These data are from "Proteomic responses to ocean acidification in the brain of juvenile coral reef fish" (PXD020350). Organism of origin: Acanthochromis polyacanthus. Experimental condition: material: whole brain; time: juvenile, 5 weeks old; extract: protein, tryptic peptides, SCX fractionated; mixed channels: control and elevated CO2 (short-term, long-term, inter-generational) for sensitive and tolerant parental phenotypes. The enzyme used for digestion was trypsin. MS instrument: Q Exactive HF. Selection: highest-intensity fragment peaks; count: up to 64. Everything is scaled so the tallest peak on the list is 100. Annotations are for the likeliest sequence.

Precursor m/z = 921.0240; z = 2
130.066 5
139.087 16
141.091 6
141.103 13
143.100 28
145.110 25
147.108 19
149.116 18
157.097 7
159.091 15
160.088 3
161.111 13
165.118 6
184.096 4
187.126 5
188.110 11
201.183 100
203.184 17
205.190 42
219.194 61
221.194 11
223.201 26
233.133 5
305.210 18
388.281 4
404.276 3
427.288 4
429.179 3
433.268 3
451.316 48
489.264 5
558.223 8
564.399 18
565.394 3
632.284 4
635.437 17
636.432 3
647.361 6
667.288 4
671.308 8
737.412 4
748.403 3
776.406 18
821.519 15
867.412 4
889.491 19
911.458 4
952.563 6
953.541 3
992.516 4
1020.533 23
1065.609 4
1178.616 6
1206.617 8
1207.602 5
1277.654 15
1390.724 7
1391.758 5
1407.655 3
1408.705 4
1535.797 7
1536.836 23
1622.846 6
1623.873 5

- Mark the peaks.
  y(1) +K[+304.2054] 451.316 | y(2) +L 564.399 | y(3) +A 635.437 | y(4) +W 821.519 | y(5) +M 952.563 | b(3) +[+42.0106]-GDK[+304.2054] 647.361 | b(4) +E 776.406 | b(5) +L 889.491 | b(6) +M 1020.533 | b(7) +W 1206.617 | b(8) +A 1277.654 | b(9) +L 1390.724 | a(7) 1178.616 | immonium W 159.091 | intact tag 305.210

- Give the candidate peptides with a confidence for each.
  [+42.0106]-GDK[+304.2054]ELMWALK[+304.2054]
ID confidence: 99%

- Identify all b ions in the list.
  b3, b4, b5, b6, b7, b8 and b9.

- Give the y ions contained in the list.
  y1, y2, y3, y4 and y5.

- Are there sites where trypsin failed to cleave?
  1 skipped, after K3.

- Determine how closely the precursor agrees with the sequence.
  The m/z calculates to 921.0262, so the error is -2.4 ppm.